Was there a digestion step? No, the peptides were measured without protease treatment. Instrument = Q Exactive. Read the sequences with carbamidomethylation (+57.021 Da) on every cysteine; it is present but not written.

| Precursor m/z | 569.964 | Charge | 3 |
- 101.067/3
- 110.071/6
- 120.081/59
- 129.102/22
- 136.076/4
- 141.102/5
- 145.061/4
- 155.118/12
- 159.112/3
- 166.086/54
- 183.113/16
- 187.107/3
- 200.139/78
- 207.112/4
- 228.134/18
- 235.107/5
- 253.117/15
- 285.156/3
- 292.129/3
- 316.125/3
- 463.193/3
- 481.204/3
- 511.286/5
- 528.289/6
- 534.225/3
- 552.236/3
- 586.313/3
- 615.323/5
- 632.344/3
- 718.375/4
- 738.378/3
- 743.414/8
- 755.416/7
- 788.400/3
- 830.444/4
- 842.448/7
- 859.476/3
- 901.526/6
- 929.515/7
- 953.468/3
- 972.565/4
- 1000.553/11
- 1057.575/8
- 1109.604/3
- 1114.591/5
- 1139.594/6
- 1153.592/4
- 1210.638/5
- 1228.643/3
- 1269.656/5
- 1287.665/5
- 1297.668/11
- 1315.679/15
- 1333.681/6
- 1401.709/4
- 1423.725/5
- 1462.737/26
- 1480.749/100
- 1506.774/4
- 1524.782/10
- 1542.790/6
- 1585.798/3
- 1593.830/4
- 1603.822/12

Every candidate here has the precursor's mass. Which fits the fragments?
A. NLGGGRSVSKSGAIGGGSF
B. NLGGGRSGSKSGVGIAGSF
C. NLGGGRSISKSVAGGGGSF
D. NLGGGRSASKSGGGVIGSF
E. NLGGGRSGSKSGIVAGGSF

Answer: C

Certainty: confident, 99%
Interpreted peaks:
120.081 F immonium
145.061 int. GS
159.112 int. SV-CO
166.086 y1
187.107 int. SV
200.139 a2
228.134 b2
235.107 y2-H2O
253.117 y2
285.156 b3
292.129 y3-H2O
463.193 y6-H2O
481.204 y6
534.225 y7-H2O
552.236 y7
755.416 b8
842.448 b9
953.468 y11
1057.575 b11
1153.592 y13
1423.725 y16
1462.737 y17-H2O
1480.749 y17
1524.782 b18-H2O
1542.790 b18
1593.830 y18